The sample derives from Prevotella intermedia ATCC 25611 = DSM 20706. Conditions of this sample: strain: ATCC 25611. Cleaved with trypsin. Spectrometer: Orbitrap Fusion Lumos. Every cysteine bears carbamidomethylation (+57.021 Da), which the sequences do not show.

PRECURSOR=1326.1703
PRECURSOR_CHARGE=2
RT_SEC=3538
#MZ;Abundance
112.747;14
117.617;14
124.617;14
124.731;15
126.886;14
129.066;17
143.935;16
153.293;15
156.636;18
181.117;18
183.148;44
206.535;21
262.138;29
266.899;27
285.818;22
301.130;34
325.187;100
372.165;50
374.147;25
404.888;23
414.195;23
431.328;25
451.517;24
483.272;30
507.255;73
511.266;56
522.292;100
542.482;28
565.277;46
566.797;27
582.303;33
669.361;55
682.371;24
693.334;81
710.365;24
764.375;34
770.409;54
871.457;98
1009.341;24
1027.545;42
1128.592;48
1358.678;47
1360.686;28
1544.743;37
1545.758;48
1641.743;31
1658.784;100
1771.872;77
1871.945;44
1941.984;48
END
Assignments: 262.138: y2, 522.292: y4, 669.361: y5, 770.409: y6, 871.457: y7, 1027.545: y9, 1128.592: y10, 1358.678: y12, 1544.743: y14, 1658.784: y15, 1771.872: y16, 1941.984: y18, 129.066: b2, 710.365: b7, 1641.743: y15-NH3, 507.255: b6-NH3, 693.334: b7-NH3, 764.375: b8-NH3, 682.371: a7, 301.130: internal NW, 325.187: internal PIN, 372.165: internal NWA, 414.195: internal INGE, 511.266: internal PINW, 582.303: internal PINWA, 1545.758: y14 isotope
Rank 1: GAAPINWAVINGETETGVTTFFLDK [0.99]
Mods: none | Molecular formula: C121H183N29O38 | Calculated mass: 2650.3279 Da | Matched intensity: 70% | Backbone bonds with an ion: 13 of 24 | Organism: Prevotella intermedia | Stretches of unproven order: G1-A2, A3-W7, A8-V9, G12-E13, T14-E15, G17-V18, F22-L23, D24-K25